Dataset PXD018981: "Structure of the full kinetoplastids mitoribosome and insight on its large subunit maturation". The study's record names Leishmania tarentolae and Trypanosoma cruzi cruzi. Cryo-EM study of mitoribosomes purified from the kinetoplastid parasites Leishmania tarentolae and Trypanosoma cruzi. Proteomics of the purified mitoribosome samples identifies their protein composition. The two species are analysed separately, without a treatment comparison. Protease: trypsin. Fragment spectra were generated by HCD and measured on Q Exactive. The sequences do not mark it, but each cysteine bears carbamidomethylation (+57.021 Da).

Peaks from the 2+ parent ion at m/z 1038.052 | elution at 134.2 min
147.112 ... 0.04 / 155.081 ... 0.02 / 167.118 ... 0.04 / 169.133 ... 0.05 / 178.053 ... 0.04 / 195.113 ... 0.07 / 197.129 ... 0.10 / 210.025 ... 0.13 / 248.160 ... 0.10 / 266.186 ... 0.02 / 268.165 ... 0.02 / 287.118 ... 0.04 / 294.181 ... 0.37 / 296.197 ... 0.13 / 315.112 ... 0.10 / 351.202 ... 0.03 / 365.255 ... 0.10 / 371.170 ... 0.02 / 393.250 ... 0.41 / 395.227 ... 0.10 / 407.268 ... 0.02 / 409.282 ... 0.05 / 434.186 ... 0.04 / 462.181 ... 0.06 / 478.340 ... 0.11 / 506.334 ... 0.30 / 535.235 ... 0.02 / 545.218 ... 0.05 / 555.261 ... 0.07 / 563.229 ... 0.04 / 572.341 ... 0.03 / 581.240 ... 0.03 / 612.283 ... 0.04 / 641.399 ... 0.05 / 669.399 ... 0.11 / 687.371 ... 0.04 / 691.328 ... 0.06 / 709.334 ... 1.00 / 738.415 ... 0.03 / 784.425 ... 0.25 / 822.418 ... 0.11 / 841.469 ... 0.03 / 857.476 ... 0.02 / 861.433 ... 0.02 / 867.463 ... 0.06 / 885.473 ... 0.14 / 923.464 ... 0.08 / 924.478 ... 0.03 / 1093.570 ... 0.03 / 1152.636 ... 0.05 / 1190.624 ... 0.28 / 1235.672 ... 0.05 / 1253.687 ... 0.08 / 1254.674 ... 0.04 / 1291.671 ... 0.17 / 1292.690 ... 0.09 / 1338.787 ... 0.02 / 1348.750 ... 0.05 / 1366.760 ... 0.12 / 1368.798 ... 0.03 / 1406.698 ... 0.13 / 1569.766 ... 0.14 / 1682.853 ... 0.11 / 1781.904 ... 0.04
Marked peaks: y1 +K 147.112 | y2 +T 248.160 | y3 +F 395.227 | y4 +C 555.261 | y5 +G 612.283 | y6 +P 709.334 | y7 +L 822.418 | y8 +T 923.464 | y10 +GL 1093.570 | y11 +P 1190.624 | y12 +T 1291.671 | y13 +D 1406.698 | y14 +Y 1569.766 | y15 +L 1682.853 | y16 +V 1781.904 | b2 +PP 195.113 | b3 +V 294.181 | b4 +V 393.250 | b5 +L 506.334 | b6 +Y 669.399 | b7 +D 784.425 | b8 +T 885.473 | b11 +PGL 1152.636 | b12 +T 1253.687 | b13 +L 1366.760 | y6-H2O 691.328 | b8-H2O 867.463 | b12-H2O 1235.672 | b13-H2O 1348.750 | a2 167.118 | a3 266.186 | a4 365.255 | a5 478.340 | a6 641.399 | a8 857.476 | internal PG 155.081 | internal PV-CO 169.133 | internal PV 197.129 | internal PGL 268.165 | internal PVV 296.197 | internal PGC 315.112 | internal PVVL 409.282 | internal PGCF 462.181 | internal PGCFT 563.229 | internal PVVLY 572.341 | internal PVVLYD 687.371
Match: PPVVLYDTPGLTLPGCFTK (almost certain)
Molecular formula: C97H151N21O27S
Calculated mass: 2074.0809 Da
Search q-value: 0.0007
From protein: G domain-containing protein (LtaPh_3551800, A0A640KTU8)
Position in protein: 224-242
Order not shown by the fragments: G10-L11